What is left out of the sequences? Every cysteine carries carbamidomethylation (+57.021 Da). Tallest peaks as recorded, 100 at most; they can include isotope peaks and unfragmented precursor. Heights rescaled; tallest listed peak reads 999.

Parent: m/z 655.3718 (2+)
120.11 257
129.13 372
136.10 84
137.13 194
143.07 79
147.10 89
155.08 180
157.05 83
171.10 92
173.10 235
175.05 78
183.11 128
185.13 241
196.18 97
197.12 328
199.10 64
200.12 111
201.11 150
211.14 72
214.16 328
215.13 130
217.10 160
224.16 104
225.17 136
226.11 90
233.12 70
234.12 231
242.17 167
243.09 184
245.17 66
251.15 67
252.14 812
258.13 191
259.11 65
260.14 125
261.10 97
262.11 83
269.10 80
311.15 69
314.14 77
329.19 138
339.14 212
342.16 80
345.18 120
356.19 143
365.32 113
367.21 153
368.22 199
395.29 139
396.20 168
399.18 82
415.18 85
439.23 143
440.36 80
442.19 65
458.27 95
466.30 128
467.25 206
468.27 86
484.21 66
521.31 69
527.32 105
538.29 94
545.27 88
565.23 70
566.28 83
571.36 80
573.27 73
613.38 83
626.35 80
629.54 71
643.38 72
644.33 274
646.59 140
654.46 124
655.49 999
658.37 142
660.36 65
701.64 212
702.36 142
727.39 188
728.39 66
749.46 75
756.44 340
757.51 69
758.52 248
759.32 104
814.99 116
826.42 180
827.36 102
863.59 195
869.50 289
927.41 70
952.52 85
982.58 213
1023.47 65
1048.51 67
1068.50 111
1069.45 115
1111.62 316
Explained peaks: 155.08 is y1, 252.14 is y2, 365.32 is y3, 613.38 is y5, 727.39 is y6, 1068.50 is y9, 242.17 is b2, 356.19 is b3, 484.21 is b4, 137.13 is y1-H2O, 234.12 is y2-H2O, 224.16 is b2-H2O, 225.17 is b2-NH3, 339.14 is b3-NH3, 467.25 is b4-NH3, 565.23 is b5-H2O, 566.28 is b5-NH3, 927.41 is b8-H2O, 214.16 is a2, 466.30 is y4 or b4-H2O, 826.42 is y7 or b7-H2O, 646.59 is parent-H2O 2+, 120.11 is Imm-F, 468.27 is b4-NH3 isotope, 728.39 is y6 isotope
Call: QLNQVNFTLPK(+8.01) (0.99)
Elemental formula: C53[13C]6H96N14[15N]2O17; Calculated mass: 1308.7281 Da; From protein: Rab11 family-interacting protein 1 (RAB11FIP1, Q6WKZ4)

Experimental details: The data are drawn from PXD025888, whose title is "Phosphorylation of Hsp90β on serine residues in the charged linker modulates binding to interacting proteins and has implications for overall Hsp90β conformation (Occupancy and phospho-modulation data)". The sample analysed here came from Homo sapiens. Source instrument: Orbitrap Fusion. Low-resolution MS/MS; allow 0.5 m/z on fragment masses.